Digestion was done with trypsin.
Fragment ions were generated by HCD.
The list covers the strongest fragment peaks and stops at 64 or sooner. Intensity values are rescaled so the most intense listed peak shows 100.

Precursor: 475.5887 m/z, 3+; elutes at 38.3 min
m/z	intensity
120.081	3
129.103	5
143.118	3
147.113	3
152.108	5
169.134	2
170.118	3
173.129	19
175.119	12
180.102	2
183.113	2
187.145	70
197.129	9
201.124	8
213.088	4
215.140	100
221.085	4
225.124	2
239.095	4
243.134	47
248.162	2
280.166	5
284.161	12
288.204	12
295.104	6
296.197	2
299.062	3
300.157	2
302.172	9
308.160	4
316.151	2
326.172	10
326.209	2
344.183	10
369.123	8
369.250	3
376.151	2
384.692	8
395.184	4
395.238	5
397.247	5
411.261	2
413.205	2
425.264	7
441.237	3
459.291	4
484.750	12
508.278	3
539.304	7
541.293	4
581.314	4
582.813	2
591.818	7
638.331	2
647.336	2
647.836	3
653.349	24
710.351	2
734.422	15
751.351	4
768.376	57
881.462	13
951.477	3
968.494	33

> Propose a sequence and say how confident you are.
LETLSLN[Deamidated]NNHLR
How sure: very high, 98%

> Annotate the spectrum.
173.129: internal LS-CO | 175.119: y1 | 183.113: internal LS-H2O | 201.124: internal LS | 215.140: a2 | 225.124: b2-H2O | 243.134: b2 | 284.161: internal TLS-H2O | 288.204: y2 | 302.172: internal TLS | 316.151: internal SLN[Deamidated] | 326.172: b3-H2O | 344.183: b3 | 384.692: y6(2+) | 425.264: y3 | 441.237: y7(2+) | 484.750: y8(2+) | 539.304: y4 | 541.293: y9(2+) | 582.813: y10-H2O(2+) | 591.818: y10(2+) | 647.336: y11-H2O(2+) | 647.836: y11-H2O(2+) 13C | 653.349: y5 | 751.351: y6-NH3 | 768.376: y6 | 881.462: y7 | 968.494: y8

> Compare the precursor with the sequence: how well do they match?
Calc. m/z 475.5879, error +1.6 ppm.